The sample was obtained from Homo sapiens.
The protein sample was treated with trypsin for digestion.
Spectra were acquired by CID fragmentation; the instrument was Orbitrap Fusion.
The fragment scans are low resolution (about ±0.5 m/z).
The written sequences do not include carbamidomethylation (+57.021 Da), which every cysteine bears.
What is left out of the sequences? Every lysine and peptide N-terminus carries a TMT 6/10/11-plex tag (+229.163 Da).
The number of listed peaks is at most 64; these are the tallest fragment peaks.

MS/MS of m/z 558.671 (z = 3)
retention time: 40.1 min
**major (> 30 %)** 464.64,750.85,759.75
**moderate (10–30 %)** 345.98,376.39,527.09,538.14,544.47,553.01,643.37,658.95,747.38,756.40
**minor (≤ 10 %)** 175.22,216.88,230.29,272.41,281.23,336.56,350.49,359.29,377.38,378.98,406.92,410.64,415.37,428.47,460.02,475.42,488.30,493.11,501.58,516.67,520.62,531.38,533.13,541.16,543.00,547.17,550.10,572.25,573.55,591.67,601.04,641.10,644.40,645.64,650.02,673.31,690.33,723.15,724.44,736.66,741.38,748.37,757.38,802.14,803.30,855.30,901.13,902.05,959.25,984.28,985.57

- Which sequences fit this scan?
  RALELDGQSVK, 0.99

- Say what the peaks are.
    376.39 y(1)
  475.42 y(2)
  690.33 y(4)
  345.98 y(4)^2
  747.38 y(5)
  488.30 y(7)^2
  406.92 b(5)^2
  464.64 b(6)^2
  650.02 b(10)^2
  359.29 y(1)-17
  377.38 y(1) M+1
  748.37 y(5) M+1

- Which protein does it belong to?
  E3 ubiquitin-protein ligase CHIP (STUB1, Q9UNE7), residues 85 to 95.

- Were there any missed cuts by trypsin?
  The peptide has 1, after R1.

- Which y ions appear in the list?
  y1, y2, y4, y5 and y7.

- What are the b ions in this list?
  b5, b6 and b10.